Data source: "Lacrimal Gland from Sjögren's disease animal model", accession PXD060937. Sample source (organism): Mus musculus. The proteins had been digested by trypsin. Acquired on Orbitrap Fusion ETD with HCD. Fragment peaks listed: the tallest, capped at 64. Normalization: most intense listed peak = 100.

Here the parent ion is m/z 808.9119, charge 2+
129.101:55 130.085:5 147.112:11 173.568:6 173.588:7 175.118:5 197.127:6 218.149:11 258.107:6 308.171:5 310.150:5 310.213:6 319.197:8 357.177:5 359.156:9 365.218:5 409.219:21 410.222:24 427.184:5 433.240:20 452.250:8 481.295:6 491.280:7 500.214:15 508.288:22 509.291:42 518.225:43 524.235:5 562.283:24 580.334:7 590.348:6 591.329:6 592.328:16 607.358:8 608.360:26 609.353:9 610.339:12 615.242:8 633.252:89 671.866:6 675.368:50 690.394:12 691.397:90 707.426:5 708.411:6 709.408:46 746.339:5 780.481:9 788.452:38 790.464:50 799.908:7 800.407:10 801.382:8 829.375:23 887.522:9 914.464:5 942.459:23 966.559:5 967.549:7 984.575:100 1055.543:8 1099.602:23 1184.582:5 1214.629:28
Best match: (pyro)-QYKDDPVILENTAK (almost certain, 99%)
Mods: cyclisation to pyroglutamate on the N-terminus
Share of listed intensity explained: 58%
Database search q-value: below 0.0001
Observed mass: 1615.809 Da
Interpreted peaks: 129.101: y(1)-H2O; 130.085: y(1)-NH3; 147.112: y(1); 197.127: int. PV; 218.149: y(2); 310.213: int. PVI; 319.197: y(3); 357.177: int. LEN; 359.156: int. KDD; 427.184: int. DDPV; 433.240: y(4); 500.214: b(4)-H2O; 518.225: b(4); 562.283: y(5); 615.242: b(5)-H2O; 633.252: b(5); 671.866: y(12)++; 675.368: y(6); 788.452: y(7); 799.908: p-H2O++; 800.407: p-NH3++; 801.382: a(7); 829.375: b(7); 887.522: y(8); 914.464: a(8); 942.459: b(8); 966.559: y(9)-H2O; 967.549: y(9)-NH3; 984.575: y(9); 1055.543: b(9); 1099.602: y(10); 1184.582: b(10); 1214.629: y(11)